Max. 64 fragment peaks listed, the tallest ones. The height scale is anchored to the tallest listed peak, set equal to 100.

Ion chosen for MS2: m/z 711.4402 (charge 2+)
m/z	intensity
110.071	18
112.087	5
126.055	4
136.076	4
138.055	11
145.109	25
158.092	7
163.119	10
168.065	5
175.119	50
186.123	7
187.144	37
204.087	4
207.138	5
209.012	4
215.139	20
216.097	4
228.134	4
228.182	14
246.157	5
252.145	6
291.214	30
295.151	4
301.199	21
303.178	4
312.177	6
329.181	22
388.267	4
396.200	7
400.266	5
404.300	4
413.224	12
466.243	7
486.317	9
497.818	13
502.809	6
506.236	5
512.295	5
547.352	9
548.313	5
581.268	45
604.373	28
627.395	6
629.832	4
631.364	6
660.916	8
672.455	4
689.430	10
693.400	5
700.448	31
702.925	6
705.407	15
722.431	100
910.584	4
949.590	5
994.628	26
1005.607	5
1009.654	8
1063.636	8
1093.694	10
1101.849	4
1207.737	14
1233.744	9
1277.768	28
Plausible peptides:
* TLNVK[iTRAQ4plex]PLVTHR: 0.99
Formula: C61[13C]3H112N19[15N]O16
Precursor mass error: +1.6 ppm
Share of listed intensity explained: 62%
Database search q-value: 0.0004
Source protein: Sorbitol dehydrogenase (Sord, Q64442)
Protein's organism: Mus musculus
Order not fixed by the main ion series: P6-L7
Peak labels:
110.071	18	immonium H
112.087	5	immonium R-NH3
126.055	4	none
136.076	4	none
138.055	11	none
145.109	25	cleaved tag
158.092	7	y1-NH3
163.119	10	none
168.065	5	none
175.119	50	y1
186.123	7	none
187.144	37	a2
204.087	4	none
207.138	5	none
209.012	4	none
215.139	20	b2
216.097	4	none
228.134	4	int LN
228.182	14	none
246.157	5	none
252.145	6	none
291.214	30	none
295.151	4	y2-NH3
301.199	21	none
303.178	4	none
312.177	6	y2
329.181	22	b3
388.267	4	none
396.200	7	y3-NH3
400.266	5	none
404.300	4	none
413.224	12	y3
466.243	7	none
486.317	9	int NVK[iTRAQ4plex]
497.818	13	y7 2+
502.809	6	none
506.236	5	none
512.295	5	y4
547.352	9	y8 2+
548.313	5	none
581.268	45	none
604.373	28	y9 2+
627.395	6	none
629.832	4	none
631.364	6	none
660.916	8	y10 2+
672.455	4	a5
689.430	10	none
693.400	5	none
700.448	31	b5
702.925	6	precursor-NH3 2+
705.407	15	y6-NH3
722.431	100	y6
910.584	4	b7
949.590	5	none
994.628	26	y7
1005.607	5	none
1009.654	8	b8
1063.636	8	none
1093.694	10	y8
1101.849	4	none
1207.737	14	y9
1233.744	9	none
1277.768	28	none

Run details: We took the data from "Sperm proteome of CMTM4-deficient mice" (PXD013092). The sample was taken from Mus musculus. Sample conditions: material: sperm; itraq mix: Cmtm4 knockout and wild type. Proteins were proteolysed with trypsin. Mass spectrometer used: Q Exactive.